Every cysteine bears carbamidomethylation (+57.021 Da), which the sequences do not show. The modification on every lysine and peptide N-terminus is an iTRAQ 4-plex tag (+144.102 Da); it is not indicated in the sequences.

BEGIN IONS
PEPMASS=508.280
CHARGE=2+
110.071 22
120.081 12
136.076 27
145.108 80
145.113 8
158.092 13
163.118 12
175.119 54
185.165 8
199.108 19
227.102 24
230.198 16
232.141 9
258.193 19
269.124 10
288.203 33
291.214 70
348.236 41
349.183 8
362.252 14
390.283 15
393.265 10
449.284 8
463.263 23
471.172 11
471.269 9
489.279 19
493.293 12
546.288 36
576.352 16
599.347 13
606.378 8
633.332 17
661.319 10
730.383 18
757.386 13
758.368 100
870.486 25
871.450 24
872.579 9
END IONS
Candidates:
1) IPDEELR (secure)
Theoretical neutral mass: 1014.5468 Da; Backbone bonds with an ion: 5 of 6; Observed mass: 1014.545 Da; Stretches of unproven order: none
Labelled peaks: 175.12 y1 | 288.20 y2 | 546.29 y4 | 661.32 y5 | 758.37 y6 | 258.19 b1 | 158.09 y1-NH3 | 230.20 a1 | 471.17 int PDEE | 145.11 cleaved tag

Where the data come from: Sample species: Mus musculus. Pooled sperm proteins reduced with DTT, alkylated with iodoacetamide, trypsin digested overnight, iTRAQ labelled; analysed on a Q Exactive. Conditions of this sample: material: sperm; itraq mix: Cmtm4 knockout and wild type. Peptides were generated by digestion with trypsin. Spectrometer: Q Exactive.